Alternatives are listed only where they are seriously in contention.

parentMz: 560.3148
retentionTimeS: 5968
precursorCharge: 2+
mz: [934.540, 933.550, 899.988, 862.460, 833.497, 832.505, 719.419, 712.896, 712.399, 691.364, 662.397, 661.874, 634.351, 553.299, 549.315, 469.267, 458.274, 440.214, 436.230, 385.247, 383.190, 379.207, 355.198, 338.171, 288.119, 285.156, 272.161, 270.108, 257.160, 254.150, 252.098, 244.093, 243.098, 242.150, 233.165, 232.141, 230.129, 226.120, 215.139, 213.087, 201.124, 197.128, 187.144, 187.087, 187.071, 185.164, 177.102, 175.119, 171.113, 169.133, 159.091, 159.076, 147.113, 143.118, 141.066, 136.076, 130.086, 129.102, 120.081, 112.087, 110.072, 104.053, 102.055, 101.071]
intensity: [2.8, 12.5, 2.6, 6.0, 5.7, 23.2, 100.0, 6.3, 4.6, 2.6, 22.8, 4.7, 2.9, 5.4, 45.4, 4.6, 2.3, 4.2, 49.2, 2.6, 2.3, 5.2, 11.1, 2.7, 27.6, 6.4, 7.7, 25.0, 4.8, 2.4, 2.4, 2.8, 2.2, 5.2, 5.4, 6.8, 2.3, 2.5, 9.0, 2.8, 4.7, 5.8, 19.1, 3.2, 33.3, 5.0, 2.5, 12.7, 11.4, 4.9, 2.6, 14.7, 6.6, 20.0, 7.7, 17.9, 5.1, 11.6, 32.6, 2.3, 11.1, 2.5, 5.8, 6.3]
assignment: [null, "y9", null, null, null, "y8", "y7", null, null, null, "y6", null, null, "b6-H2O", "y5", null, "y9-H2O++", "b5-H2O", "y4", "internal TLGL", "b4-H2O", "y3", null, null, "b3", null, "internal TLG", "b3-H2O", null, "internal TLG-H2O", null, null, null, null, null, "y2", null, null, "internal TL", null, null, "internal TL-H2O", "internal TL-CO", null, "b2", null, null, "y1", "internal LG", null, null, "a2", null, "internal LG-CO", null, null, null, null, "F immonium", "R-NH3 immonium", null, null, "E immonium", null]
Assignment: GETLGLIGFGR
Assignment confidence: 90%
Chemical formula: C50H82N14O15
Calculated monoisotopic mass: 1118.6084 Da
Bonds covered: 9 of 10
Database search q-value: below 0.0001
Stretches of unproven order: G1-E2

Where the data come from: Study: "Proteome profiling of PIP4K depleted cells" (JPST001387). Sample source (organism): Homo sapiens. Peptides were generated by digestion with trypsin. The experiment used Q Exactive as its mass spectrometer.